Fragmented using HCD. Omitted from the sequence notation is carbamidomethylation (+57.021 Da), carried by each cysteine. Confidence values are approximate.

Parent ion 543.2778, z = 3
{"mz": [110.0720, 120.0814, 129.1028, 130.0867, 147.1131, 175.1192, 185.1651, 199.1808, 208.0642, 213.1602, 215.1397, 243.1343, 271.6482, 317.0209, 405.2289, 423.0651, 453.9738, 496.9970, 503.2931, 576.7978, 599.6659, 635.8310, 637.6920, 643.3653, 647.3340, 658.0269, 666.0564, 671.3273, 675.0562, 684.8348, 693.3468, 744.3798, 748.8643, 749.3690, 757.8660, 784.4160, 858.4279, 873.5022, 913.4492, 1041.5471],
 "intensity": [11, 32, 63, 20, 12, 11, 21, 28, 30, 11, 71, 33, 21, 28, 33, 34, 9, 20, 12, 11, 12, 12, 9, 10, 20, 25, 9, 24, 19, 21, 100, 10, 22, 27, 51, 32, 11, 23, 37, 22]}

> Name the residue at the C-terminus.
R, that is, arginine.

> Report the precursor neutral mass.
(m/z − 1.00728) × 3 = 1626.812 Da.

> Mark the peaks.
y1 +R at 175.1192 | y3 +MV at 405.2289 | y4²⁺ +H at 271.6482 | y5 +E at 671.3273 | y6 +L at 784.4160 | y7 +E at 913.4492 | y8 +K at 1041.5471 | y10²⁺ +TQ at 635.8310 | y11²⁺ +D at 693.3468 | y12²⁺ +E at 757.8660 | b2 +LE at 243.1343 | y9-NH3²⁺ at 576.7978 | y11-NH3²⁺ at 684.8348 | y12-H2O²⁺ at 748.8643 | a2 at 215.1397 | H immonium at 110.0720 | y12-H2O²⁺ M+1 at 749.3690

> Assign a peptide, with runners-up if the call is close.
1. LEDTQKELEHMVR 0.99

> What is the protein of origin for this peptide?
D-aminoacyl-tRNA deacylase 1 (DTD1, Q8TEA8), residues 35 to 47.